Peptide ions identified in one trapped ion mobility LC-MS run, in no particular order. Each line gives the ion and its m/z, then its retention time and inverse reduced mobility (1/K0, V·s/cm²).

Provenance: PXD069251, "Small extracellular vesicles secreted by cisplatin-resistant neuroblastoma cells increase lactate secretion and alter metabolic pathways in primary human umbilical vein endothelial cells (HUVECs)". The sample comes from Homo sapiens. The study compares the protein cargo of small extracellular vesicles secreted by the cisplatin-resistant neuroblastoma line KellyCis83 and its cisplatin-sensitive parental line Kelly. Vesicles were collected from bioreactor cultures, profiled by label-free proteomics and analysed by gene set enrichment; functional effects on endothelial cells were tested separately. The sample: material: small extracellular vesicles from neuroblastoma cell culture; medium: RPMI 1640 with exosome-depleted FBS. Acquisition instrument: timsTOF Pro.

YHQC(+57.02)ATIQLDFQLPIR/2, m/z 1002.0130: 44.2 min, 1/K0 1.185
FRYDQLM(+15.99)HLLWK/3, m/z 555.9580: 39.7 min, 1/K0 0.818
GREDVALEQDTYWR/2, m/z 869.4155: 27.4 min, 1/K0 1.077
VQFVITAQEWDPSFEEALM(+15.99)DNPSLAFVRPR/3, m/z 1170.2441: 56.3 min, 1/K0 1.125
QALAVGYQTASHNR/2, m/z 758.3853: 14.3 min, 1/K0 1.069
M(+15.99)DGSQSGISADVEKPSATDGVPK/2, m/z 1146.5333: 21.3 min, 1/K0 1.184
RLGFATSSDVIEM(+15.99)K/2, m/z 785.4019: 24.2 min, 1/K0 1.078
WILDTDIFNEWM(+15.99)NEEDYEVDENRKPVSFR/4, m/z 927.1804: 52.1 min, 1/K0 0.991
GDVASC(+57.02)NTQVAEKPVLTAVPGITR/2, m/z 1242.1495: 32.6 min, 1/K0 1.278
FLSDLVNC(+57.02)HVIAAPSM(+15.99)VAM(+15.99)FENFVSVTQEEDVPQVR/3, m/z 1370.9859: 54.3 min, 1/K0 1.164
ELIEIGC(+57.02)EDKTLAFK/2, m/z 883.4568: 35.6 min, 1/K0 1.153
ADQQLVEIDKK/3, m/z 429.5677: 15.7 min, 1/K0 0.718
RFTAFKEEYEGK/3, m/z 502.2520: 15.2 min, 1/K0 0.812
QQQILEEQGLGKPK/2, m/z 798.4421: 18.4 min, 1/K0 1.128
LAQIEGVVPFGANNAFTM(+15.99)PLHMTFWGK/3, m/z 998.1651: 54.9 min, 1/K0 1.037
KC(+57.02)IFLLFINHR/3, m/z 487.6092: 37.0 min, 1/K0 0.792
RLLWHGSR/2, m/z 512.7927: 10.5 min, 1/K0 0.861
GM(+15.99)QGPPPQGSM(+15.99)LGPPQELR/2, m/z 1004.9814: 24.7 min, 1/K0 1.151
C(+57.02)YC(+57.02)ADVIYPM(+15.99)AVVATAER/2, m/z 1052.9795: 38.4 min, 1/K0 1.195
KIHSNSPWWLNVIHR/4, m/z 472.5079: 32.3 min, 1/K0 0.782
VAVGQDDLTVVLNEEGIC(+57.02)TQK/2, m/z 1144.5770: 43.4 min, 1/K0 1.236
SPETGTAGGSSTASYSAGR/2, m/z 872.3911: 11.9 min, 1/K0 1.042
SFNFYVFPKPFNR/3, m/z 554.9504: 43.5 min, 1/K0 0.853
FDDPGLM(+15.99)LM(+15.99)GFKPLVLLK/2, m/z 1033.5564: 50.6 min, 1/K0 1.244
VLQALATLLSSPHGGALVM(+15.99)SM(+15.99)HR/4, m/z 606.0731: 41.2 min, 1/K0 0.916
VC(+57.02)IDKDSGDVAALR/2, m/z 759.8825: 21.1 min, 1/K0 1.058
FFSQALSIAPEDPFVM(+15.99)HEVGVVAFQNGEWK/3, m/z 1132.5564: 52.9 min, 1/K0 1.099
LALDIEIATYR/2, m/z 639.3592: 42.6 min, 1/K0 0.946
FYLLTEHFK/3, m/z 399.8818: 33.1 min, 1/K0 0.745
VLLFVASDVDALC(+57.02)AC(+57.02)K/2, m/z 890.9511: 47.6 min, 1/K0 1.117
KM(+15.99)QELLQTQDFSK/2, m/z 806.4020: 21.1 min, 1/K0 1.031
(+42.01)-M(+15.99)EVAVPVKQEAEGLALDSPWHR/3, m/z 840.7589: 41.9 min, 1/K0 1.094
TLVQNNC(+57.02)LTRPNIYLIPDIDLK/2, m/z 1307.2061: 47.4 min, 1/K0 1.366
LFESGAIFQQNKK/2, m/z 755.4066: 26.2 min, 1/K0 1.114
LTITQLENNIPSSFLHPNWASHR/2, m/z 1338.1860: 47.4 min, 1/K0 1.363
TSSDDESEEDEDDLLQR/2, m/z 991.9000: 24.5 min, 1/K0 1.110
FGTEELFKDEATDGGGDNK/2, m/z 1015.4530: 28.3 min, 1/K0 1.156
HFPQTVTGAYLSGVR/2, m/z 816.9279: 29.5 min, 1/K0 1.087
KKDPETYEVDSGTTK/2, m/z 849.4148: 9.9 min, 1/K0 1.037
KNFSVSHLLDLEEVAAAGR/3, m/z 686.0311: 39.8 min, 1/K0 0.917
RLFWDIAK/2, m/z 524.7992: 32.3 min, 1/K0 0.869
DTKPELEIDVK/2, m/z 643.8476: 24.6 min, 1/K0 0.926
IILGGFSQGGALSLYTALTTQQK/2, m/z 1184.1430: 54.5 min, 1/K0 1.316
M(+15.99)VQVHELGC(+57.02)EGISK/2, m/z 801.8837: 18.5 min, 1/K0 1.058
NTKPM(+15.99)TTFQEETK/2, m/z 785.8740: 10.8 min, 1/K0 1.005
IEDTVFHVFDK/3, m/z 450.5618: 34.7 min, 1/K0 0.781
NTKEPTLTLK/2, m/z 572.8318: 15.8 min, 1/K0 0.910
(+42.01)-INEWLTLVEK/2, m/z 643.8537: 55.5 min, 1/K0 0.930
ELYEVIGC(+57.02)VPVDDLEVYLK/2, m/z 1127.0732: 56.9 min, 1/K0 1.268
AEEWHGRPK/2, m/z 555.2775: 9.0 min, 1/K0 0.871
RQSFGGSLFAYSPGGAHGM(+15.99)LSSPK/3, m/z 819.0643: 29.3 min, 1/K0 1.056
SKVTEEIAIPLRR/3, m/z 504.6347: 23.7 min, 1/K0 0.811
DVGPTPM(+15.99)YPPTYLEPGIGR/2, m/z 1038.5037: 39.3 min, 1/K0 1.182
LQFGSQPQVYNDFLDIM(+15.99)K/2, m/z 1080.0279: 46.3 min, 1/K0 1.215
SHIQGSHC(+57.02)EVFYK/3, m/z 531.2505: 11.9 min, 1/K0 0.825
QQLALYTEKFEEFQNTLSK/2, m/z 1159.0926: 41.8 min, 1/K0 1.299
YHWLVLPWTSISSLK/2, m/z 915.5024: 52.3 min, 1/K0 1.131